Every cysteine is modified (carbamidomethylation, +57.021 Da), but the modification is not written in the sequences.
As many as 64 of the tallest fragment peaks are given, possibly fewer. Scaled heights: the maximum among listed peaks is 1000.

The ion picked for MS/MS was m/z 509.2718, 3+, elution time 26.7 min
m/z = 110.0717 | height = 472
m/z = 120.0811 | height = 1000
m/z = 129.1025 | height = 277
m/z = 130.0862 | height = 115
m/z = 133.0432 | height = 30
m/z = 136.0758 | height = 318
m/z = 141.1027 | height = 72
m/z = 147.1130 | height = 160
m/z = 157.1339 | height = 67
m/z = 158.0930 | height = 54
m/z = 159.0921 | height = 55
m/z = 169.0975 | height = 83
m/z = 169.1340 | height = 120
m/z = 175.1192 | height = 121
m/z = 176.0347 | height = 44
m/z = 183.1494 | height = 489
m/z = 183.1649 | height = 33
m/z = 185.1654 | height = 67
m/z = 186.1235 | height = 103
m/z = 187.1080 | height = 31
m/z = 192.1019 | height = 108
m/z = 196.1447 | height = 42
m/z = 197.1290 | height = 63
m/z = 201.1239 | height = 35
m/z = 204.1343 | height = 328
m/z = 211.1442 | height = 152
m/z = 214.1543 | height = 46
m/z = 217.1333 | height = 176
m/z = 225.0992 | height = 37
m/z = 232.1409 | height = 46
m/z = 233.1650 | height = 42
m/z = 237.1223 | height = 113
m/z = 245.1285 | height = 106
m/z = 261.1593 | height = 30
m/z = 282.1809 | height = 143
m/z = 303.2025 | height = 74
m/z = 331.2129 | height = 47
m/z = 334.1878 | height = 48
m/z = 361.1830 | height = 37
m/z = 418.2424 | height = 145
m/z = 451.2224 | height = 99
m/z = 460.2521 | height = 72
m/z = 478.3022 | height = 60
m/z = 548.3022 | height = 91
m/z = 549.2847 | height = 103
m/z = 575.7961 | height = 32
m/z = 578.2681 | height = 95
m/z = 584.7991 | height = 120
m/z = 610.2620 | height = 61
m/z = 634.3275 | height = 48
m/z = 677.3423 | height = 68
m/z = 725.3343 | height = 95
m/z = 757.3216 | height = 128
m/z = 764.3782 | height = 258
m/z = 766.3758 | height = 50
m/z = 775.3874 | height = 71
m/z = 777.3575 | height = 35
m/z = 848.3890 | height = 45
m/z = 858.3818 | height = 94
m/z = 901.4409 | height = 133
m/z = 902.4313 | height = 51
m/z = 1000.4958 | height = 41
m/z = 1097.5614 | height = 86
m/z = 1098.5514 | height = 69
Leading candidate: FPIAPVHSEGSTVGK (99%)
PTMs: none
Molecular formula: C69H108N18O21
Calculated monoisotopic mass: 1524.7936 Da
Precursor mass error: -0.0 ppm
Matched intensity: 70%
Bond coverage: 12 of 14
Protein's organism: Elysia crispata
Measured neutral mass: 1524.794 Da
Marked peaks:
147.11: y1
204.13: y2
303.20: y3
548.30: y6
677.34: y7
764.38: y8
901.44: y9
451.22: y9++
1000.50: y10
1097.56: y11
549.28: y11++
584.80: y12++
460.25: y14+++
245.13: b2
129.10: y1-H2O
130.09: y1-NH3
186.12: y2-H2O
187.11: y2-NH3
575.80: y12-H2O++
217.13: a2
141.10: int AP-CO
169.10: int AP
169.13: int PV-CO
183.15: int PI-CO
197.13: int PV
201.12: int TV
211.14: int PI
225.10: int HS
282.18: int PIA
334.19: int PVH
478.30: int PIAPV
110.07: imm. H
120.08: imm. F

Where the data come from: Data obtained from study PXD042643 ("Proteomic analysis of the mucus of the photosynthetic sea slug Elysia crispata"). The sample was sourced from Elysia crispata. Experimental condition: material: mucus; time: adult. The digesting enzyme was trypsin. Instrument: Q Exactive, HCD.